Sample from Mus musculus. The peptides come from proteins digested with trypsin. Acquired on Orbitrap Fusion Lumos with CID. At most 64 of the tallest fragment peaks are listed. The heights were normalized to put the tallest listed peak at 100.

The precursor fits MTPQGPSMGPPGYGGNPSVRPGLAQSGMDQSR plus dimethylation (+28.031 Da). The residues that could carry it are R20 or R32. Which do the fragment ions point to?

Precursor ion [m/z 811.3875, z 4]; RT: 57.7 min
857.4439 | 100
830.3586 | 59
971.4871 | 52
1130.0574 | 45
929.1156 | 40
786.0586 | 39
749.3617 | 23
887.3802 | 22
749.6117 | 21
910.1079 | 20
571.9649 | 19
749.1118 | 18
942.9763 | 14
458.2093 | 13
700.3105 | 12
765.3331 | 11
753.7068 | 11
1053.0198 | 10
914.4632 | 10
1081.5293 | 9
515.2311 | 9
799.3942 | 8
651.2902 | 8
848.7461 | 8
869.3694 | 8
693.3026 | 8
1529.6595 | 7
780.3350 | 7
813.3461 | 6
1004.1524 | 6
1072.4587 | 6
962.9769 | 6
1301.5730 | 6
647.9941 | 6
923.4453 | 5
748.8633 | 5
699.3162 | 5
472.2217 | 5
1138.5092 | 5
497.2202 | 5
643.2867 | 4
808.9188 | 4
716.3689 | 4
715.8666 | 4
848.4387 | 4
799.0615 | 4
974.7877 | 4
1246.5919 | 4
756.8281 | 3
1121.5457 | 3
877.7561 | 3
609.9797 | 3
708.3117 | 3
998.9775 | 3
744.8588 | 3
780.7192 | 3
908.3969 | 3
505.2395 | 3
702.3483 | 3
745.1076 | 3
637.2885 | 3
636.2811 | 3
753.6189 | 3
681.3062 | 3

The site is R20, and the peptide is written MTPQGPSMGPPGYGGNPSVR[Dimethyl]PGLAQSGMDQSR. Looking at y6 at 693.3026, y7 at 780.3350 and y12 at 1246.5919, the match is with R20, not with R32.

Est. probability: 0.90
Explained peaks:
505.2395	y4
636.2811	y5 +M
693.3026	y6 +G
780.3350	y7 +S
908.3969	y8 +Q
1246.5919	y12
715.8666	y13++ +R[Dimethyl]
808.9188	y15++ +SV
857.4439	y16++ +P
571.9649	y16+++
914.4632	y17++ +N
609.9797	y17+++
942.9763	y18++ +G
971.4871	y19++ +G
647.9941	y19+++
1053.0198	y20++ +Y
702.3483	y20+++
1081.5293	y21++ +G
1130.0574	y22++ +P
753.7068	y22+++
786.0586	y23+++ +P
848.7461	y25+++ +MG
877.7561	y26+++ +S
910.1079	y27+++ +P
929.1156	y28+++ +G
1004.1524	y30+++ +PQ
458.2093	b4
515.2311	b5 +G
699.3162	b7 +PS
830.3586	b8 +M
887.3802	b9 +G
1138.5092	b12 +PPG
1301.5730	b13 +Y
1529.6595	b16 +GGN
998.9775	b20++
848.4387	y16-H2O++
962.9769	y19-NH3++
1121.5457	y22-NH3++
497.2202	b5-H2O
681.3062	b7-H2O
869.3694	b9-H2O
472.2217	int(PPGYG)
716.3689	y13++ isotope